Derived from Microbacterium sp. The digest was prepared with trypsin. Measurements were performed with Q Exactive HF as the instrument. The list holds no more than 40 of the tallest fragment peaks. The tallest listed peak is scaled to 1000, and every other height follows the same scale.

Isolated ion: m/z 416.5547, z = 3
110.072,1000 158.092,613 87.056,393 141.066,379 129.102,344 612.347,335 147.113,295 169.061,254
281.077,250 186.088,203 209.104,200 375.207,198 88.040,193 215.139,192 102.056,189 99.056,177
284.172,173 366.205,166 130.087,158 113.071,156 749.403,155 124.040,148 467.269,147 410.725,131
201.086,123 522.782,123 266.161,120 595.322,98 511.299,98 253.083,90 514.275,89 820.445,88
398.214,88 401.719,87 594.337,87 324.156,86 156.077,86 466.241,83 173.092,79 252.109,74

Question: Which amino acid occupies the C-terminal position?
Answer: Lysine, K.

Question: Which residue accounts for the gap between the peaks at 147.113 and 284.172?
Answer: Observed 137.059, residue mass 137.059, matched to histidine (H).

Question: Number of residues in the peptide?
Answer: A total of 11 residues.

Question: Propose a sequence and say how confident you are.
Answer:
#1 NAELAHTLNHK, almost certain

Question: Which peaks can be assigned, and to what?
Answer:
* 147.113 = y1
* 284.172 = y2
* 398.214 = y3
* 511.299 = y4
* 612.347 = y5
* 749.403 = y6
* 375.207 = y6 2+
* 820.445 = y7
* 410.725 = y7 2+
* 467.269 = y8 2+
* 186.088 = b2
* 129.102 = y1-H2O
* 130.087 = y1-NH3
* 266.161 = y2-H2O
* 594.337 = y5-H2O
* 595.322 = y5-NH3
* 366.205 = y6-H2O 2+
* 401.719 = y7-H2O 2+
* 522.782 = y9-H2O 2+
* 169.061 = b2-NH3
* 87.056 = a1
* 158.092 = a2
* 173.092 = AE-CO internal
* 201.086 = AE internal
* 209.104 = AH internal
* 215.139 = TL internal
* 252.109 = NH internal
* 466.241 = HTLN internal
* 102.056 = imm(E)
* 110.072 = imm(H)